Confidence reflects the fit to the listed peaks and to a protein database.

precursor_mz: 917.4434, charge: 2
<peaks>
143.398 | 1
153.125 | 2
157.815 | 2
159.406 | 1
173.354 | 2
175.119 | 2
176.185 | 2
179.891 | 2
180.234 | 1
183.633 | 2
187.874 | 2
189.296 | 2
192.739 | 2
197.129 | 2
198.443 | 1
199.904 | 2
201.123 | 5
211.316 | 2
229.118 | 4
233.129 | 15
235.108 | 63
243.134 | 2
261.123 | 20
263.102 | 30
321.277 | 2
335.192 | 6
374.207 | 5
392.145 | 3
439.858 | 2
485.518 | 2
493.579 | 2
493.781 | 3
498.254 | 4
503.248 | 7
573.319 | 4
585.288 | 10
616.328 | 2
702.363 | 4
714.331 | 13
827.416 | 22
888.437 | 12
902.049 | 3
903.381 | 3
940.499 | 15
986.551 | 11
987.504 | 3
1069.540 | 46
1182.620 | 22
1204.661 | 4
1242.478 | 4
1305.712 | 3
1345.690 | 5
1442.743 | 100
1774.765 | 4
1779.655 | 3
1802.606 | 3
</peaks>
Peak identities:
  233.13 int PY-CO
  235.11 a2
  243.13 int LE
  261.12 int PY
  263.10 b2
  335.19 y3
  374.21 int PYL
  392.15 b3
  498.25 y4
  503.25 int EPYL
  585.29 y5
  714.33 y6
  827.42 y7
  940.50 y8
  1069.54 y9
  1182.62 y10
  1345.69 y11
  1442.74 y12
Assignment: DFEPYLEILESYSTK
Confidence: 99%
Modifications: none
Molecular formula: C85H124N16O29
Monoisotopic mass: 1832.8720 Da
Explained intensity: 77%
Cleavages seen: 11 of 14
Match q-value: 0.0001
From protein: Sphingosine-1-phosphate lyase 1 (Sgpl1, Q8R0X7)
Neutral mass: 1832.872 Da
Residues the ladder does not order: D1-F2, S13-K15

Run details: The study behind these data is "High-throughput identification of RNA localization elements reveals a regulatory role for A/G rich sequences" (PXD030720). organism=Mus musculus. Conditions of this sample: material: RNA pull-down eluate from differentiated neuronal cell lysate; extract: desthiobiotinylated RNA affinity purification. The protease here was trypsin. Recorded on Q Exactive HF. The peak lists were processed by MaxQuant, which moves fragments of known charge to their 1+ m/z.